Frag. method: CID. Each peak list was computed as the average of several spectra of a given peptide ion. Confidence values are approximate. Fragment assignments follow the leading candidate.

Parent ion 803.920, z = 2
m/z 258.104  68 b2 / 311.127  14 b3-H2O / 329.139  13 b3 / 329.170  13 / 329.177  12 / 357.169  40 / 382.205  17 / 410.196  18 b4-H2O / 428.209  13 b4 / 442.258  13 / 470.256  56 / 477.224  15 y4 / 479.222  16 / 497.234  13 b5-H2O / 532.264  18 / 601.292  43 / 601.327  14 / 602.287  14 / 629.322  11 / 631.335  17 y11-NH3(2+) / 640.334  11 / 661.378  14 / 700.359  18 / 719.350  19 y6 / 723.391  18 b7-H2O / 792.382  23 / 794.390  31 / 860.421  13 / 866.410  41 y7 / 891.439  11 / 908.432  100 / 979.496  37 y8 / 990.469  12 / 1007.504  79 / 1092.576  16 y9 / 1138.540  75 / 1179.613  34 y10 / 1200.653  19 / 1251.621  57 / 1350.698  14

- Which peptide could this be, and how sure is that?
  EQAVSLLFELSENK
ID confidence: near certain, 99%
Other possibilities: none found

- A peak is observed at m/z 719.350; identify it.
  The peak at m/z 719.350 is assigned to y6, which represents the last 6 residues (ELSENK), charge 1+.

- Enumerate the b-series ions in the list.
  b2, b3 and b4.